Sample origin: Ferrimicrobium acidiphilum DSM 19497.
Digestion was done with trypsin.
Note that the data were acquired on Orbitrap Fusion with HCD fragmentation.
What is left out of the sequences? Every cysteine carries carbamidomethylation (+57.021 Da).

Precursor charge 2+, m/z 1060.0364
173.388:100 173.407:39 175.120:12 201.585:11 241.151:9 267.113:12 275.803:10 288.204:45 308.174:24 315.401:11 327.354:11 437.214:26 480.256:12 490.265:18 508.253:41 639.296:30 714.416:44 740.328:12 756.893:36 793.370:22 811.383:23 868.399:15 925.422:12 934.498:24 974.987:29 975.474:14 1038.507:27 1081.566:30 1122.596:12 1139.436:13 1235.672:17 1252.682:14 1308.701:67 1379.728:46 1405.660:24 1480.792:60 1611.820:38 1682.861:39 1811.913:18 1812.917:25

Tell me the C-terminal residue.
Arginine [R].

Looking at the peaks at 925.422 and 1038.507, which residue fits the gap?
Peak-to-peak difference 113.085; matches leucine or isoleucine (L/I), residue mass 113.084.

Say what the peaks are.
175.120 [y1], 288.204 [y2], 714.416 [y6], 934.498 [y8], 1081.566 [y9], 1308.701 [y12], 1379.728 [y13], 1480.792 [y14], 1611.820 [y15], 1682.861 [y16], 1811.913 [y17], 974.987 [y18^2], 308.174 [b3], 437.214 [b4], 508.253 [b5], 639.296 [b6], 811.383 [b8], 868.399 [b9], 925.422 [b10], 1038.507 [b11], 1405.660 [b14], 793.370 [b8-H2O], 480.256 [a5], 1812.917 [y17 isotope]

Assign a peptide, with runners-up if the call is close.
GIHEAMTAGGLFGYPLTDIR
ID confidence: near certain

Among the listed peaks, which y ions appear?
y1, y2, y6, y8, y9, y12, y13, y14, y15, y16, y17 and y18.

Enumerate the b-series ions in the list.
b3, b4, b5, b6, b8, b9, b10, b11 and b14.